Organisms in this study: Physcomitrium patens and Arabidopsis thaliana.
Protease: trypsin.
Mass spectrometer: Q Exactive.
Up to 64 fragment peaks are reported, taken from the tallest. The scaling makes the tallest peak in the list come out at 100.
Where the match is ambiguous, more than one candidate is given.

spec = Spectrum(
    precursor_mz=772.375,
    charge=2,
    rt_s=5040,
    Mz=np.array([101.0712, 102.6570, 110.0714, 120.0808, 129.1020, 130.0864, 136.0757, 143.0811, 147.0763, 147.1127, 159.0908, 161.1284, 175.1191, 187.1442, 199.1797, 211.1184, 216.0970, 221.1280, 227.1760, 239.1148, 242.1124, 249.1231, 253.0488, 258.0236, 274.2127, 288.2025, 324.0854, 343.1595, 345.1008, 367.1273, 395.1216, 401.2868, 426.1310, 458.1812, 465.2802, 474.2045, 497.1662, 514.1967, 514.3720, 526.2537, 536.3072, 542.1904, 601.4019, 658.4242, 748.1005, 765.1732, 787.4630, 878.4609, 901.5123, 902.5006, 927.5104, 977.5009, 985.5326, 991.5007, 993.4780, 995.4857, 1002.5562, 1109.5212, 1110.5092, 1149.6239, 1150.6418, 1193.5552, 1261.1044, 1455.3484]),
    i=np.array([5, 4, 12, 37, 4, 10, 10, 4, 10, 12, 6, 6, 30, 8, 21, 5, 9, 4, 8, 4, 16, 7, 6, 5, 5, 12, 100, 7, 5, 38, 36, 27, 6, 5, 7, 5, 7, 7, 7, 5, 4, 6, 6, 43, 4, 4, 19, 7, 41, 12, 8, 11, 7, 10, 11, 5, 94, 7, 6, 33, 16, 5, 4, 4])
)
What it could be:
1. TC[+47.9847]AAFTNEGSILIR - 90%
Modifications: trioxidation on C2
Chemical formula: C64H106N18O24S
From protein: Uncharacterized protein (LOC112273540, A0A7I4BZP8)
Residues: 82-95
Taxon: Physcomitrium patens
Measured neutral mass: 1542.735 Da
Order not fixed by the main ion series: T1-C2
Fragment annotation: y1 175.1191; y2 288.2025; y3 401.2868; y4 514.3720; y5 601.4019; y6 658.4242; y7 787.4630; y8 901.5123; y9 1002.5562; y10 1149.6239; b2 253.0488; b3 324.0854; b4 395.1216; b5 542.1904; y9-17 985.5326; a4 367.1273; a5 514.1967; int AA 143.0811; int IL-28 199.1797; int TN 216.0970; int FT-28 221.1280; int IL 227.1760; int FT 249.1231; immonium F 120.0808